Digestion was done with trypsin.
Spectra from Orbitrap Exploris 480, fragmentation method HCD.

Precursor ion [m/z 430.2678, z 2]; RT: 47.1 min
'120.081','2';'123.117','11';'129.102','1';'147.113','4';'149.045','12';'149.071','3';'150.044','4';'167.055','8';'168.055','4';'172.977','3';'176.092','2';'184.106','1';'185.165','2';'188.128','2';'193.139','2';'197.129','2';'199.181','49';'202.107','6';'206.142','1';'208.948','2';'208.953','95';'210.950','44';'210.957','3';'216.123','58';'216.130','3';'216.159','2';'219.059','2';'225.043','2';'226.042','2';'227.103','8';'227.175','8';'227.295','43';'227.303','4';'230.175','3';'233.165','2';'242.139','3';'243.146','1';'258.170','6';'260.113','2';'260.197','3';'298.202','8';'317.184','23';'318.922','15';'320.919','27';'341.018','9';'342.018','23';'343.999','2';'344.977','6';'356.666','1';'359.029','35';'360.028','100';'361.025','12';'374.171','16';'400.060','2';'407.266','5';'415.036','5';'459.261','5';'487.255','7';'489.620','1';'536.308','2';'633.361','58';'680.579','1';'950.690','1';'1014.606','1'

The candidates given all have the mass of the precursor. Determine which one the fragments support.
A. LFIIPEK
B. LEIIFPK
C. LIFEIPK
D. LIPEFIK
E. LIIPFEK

The answer is D. Ion types: b and y; matched: 1 for A, 1 for B, 4 for C, 7 for D and 4 for E.

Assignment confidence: fairly confident
Peaks accounted for: 147.113 = y1 +K, 260.197 = y2 +I, 407.266 = y3 +F, 536.308 = y4 +E, 633.361 = y5 +P, 317.184 = y5^2, 227.175 = b2 +LI, 129.102 = y1-H2O, 199.181 = a2, 120.081 = immonium F